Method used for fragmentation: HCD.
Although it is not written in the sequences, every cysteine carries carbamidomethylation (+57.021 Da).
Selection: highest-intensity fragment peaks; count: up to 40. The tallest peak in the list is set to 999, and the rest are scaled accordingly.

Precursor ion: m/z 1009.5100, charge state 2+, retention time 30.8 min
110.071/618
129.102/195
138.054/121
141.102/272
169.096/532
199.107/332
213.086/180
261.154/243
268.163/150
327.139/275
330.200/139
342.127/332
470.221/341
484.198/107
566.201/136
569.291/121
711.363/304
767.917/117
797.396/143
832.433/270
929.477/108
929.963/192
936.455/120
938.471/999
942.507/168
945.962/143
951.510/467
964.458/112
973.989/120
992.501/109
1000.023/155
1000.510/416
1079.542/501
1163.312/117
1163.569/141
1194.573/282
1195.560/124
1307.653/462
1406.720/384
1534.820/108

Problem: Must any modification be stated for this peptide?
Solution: None.

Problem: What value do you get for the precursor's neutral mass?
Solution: 2017.005 Da [(m/z − 1.00728) × 2].

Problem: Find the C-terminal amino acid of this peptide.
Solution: Residue: lysine (K).

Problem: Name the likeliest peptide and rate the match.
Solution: AAPDEKVLDSGFREIENK (99%)

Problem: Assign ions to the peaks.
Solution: y1-H2O = 129.102 | int(AP-CO) = 141.102 | int(AP) = 169.096 | int(PD) = 213.086 | y2 = 261.154 | int(PDE) = 342.127 | int(PDEK) = 470.221 | b5 = 484.198 | int(PDEKV) = 569.291 | b7 = 711.363 | y13++ = 767.917 | y14++ = 832.433 | y16-NH3++ = 929.963 | b17++ = 936.455 | y16++ = 938.471 | y17++ = 973.989 | p-H2O++ = 1000.510 | y9 = 1079.542 | y10 = 1194.573 | y11 = 1307.653 | y12 = 1406.720 | y13 = 1534.820

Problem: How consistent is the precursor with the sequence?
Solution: The error is -3.1 ppm, given a calculated m/z of 1009.5131.

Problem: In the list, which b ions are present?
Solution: b5, b7 and b17.

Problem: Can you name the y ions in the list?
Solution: y2, y9, y10, y11, y12, y13, y14, y16 and y17.

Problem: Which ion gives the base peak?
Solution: The m/z 938.471 peak is y16++, meaning the last 16 residues (PDEKVLDSGFREIENK), charge 2+.